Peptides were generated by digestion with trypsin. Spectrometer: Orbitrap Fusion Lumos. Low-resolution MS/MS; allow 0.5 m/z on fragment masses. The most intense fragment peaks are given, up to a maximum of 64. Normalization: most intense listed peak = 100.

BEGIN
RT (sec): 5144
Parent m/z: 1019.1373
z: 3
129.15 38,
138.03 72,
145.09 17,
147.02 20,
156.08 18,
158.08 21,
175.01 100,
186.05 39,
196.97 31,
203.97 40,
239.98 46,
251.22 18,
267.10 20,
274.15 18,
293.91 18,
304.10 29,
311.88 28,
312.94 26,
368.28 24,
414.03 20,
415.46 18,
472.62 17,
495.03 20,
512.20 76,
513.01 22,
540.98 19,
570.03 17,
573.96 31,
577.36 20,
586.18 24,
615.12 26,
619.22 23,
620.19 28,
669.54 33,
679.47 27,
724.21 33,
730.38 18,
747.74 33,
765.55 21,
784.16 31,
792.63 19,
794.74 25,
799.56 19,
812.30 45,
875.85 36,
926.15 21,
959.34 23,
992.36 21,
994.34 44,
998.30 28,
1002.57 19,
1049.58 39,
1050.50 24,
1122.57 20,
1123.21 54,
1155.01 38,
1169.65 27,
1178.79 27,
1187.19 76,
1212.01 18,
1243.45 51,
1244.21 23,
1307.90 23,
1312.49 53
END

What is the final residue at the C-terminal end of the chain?
R = arginine.

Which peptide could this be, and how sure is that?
{"GVM(+15.99)EHLEQQAQGFPEEFRDSPDVTHR": "firm"}

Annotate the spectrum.
y1 175.01; y20++ 1187.19; y4 512.20; b19++ 1123.21; y22++ 1312.49; y21++ 1243.45; b7 812.30; y17++ 994.34; a2 129.15; y6 724.21; b3 304.10; y10++ 615.12; y16++ 959.34; y4 isotope 513.01; y1-NH3 158.08; y19++ 1122.57; y13++ 792.63; b5 or b10++ 570.03

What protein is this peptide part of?
Spectrin beta chain, erythrocytic (SPTB, P11277), residues 797 to 822.

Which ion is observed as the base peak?
The m/z 175.01 peak is y1, meaning the last residue (R), charge 1+.

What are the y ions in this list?
y1, y4, y6, y10, y13, y16, y17, y19, y20, y21 and y22.